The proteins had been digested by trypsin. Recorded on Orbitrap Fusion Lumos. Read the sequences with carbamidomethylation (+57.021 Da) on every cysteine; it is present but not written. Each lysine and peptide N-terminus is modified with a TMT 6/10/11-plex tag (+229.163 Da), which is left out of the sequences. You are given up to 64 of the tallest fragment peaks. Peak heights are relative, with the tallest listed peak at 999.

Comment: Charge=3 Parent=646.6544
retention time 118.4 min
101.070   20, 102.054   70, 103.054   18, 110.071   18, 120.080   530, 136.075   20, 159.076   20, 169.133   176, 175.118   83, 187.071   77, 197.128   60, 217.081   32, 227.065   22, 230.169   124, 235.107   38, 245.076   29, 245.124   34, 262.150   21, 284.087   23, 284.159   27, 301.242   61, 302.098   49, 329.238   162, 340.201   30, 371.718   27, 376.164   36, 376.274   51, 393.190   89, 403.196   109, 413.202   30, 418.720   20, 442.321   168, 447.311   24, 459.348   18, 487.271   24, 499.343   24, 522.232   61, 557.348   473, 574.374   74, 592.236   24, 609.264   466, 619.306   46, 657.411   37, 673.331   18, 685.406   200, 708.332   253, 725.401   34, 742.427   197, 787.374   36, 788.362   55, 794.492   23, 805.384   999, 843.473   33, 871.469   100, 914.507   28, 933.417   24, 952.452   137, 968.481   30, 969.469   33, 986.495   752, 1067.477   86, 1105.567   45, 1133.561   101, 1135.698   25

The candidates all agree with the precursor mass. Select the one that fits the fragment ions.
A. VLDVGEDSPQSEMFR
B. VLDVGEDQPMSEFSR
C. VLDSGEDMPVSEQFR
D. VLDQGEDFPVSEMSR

The peptide is VLDQGEDFPVSEMSR (D).

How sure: 99%
Assigned peaks:
175.118: y1 +R
262.150: y2 +S
393.190: y3 +M
522.232: y4 +E
609.264: y5 +S
708.332: y6 +V
805.384: y7 +P
403.196: y7(2+)
952.452: y8 +F
1067.477: y9 +D
329.238: b1 +V
442.321: b2 +L
557.348: b3 +D
685.406: b4 +Q
742.427: b5 +G
871.469: b6 +E
986.495: b7 +D
1133.561: b8 +F
245.124: y2-NH3
376.164: y3-NH3
592.236: y5-NH3
787.374: y7-H2O
788.362: y7-NH3
725.401: b5-NH3
968.481: b7-H2O
969.469: b7-NH3
301.242: a1
657.411: a4
843.473: a6
1105.567: a8
159.076: GE-CO internal
169.133: PV-CO internal
187.071: GE internal
197.128: PV internal
217.081: SE internal
227.065: ED-H2O internal
245.076: ED internal
284.087: GED-H2O internal
284.159: PVS internal
302.098: GED internal
413.202: PVSE internal
101.070: imm Q
102.054: imm E
120.080: imm F
230.169: whole tag